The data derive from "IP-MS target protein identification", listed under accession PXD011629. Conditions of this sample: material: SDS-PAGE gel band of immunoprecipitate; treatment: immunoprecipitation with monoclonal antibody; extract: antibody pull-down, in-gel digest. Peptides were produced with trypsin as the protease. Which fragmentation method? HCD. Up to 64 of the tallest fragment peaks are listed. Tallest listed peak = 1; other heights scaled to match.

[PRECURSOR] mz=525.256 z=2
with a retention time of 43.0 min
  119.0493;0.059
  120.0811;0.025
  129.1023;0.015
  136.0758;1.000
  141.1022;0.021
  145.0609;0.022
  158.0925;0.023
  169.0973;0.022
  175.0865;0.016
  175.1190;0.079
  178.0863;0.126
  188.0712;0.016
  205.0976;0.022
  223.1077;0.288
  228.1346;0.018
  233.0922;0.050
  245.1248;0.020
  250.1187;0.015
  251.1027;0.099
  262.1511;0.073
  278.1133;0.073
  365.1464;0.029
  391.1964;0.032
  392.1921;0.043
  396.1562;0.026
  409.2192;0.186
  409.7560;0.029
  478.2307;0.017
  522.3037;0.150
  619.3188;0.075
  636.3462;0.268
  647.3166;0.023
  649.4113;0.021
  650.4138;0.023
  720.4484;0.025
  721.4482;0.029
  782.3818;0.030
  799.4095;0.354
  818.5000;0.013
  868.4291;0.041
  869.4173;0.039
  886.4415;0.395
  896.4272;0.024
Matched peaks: 175.1190: y1, 262.1511: y2, 409.2192: y3, 522.3037: y4, 636.3462: y5, 799.4095: y6, 886.4415: y7, 251.1027: b2, 158.0925: y1-NH3, 245.1248: y2-NH3, 392.1921: y3-NH3, 619.3188: y5-NH3, 782.3818: y6-NH3, 868.4291: y7-H2O, 869.4173: y7-NH3, 233.0922: b2-H2O, 396.1562: b3-H2O, 223.1077: a2, 228.1346: int(NL), 250.1187: int(YN-CO), 278.1133: int(YN), 365.1464: int(SYN), 391.1964: int(YNL), 478.2307: int(SYNL), 120.0811: imm. F, 136.0758: imm. Y
Peptide call: YSYNLFSR
How sure: very strong, 99%
Modified residues: none; Theoretical neutral mass: 1048.4978 Da; Bond coverage: 7 of 7